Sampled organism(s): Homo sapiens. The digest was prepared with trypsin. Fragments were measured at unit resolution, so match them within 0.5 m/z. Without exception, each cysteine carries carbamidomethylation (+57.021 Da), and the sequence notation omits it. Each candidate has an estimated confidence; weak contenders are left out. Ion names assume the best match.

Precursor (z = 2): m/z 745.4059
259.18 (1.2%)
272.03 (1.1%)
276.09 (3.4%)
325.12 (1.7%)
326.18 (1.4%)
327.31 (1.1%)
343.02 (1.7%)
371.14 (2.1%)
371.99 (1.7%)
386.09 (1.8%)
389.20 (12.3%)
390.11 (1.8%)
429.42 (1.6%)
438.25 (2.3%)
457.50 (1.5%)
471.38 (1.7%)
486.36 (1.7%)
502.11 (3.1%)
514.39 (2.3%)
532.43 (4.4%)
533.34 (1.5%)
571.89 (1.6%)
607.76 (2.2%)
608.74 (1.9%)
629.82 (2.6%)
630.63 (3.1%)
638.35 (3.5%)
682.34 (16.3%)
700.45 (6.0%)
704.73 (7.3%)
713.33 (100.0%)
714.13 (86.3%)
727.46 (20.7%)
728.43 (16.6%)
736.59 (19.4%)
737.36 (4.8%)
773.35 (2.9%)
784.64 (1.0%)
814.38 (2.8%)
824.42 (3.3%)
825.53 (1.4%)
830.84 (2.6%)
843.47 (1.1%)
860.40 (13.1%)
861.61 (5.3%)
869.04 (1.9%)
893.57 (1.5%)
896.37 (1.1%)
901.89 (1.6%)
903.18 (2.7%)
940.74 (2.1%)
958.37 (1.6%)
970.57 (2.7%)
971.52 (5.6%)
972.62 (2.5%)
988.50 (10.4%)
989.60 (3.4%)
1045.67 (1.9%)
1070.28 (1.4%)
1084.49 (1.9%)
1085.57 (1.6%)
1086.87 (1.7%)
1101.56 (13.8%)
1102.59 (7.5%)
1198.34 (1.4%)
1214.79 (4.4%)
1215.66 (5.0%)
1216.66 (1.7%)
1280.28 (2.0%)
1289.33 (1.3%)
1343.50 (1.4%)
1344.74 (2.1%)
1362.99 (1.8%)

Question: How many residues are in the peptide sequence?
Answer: 12 amino acid residues.

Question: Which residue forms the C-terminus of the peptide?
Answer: Lysine, i.e. K.

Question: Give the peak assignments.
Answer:
  532.43 y4
  773.35 y6 +LQ
  860.40 y7 +S
  988.50 y8 +Q
  1101.56 y9 +L
  1214.79 y10 +L
  276.09 b2 +M[Oxidation]Q
  389.20 b3 +L
  502.11 b4 +L
  1215.66 b10
  514.39 y4-H2O
  970.57 y8-H2O
  971.52 y8-NH3
  371.14 b3-H2O
  700.45 b6-NH3
  736.59 prec-H2O++
  390.11 b3 isotope
  533.34 y4 isotope
  972.62 y8-NH3 isotope
  989.60 y8 isotope
  1102.59 y9 isotope
  1216.66 b10 isotope

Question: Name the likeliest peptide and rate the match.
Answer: M[Oxidation]QLLQSLQEQKK
Confidence: 99%
Competing matches: -

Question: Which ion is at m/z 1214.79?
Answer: The ion at m/z 1214.79 is y10, corresponding to the last 10 residues (LLQSLQEQKK), charge 1+.

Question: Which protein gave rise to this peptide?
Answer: Thyroid receptor-interacting protein 11 (TRIP11, Q15643), residues 927 to 938.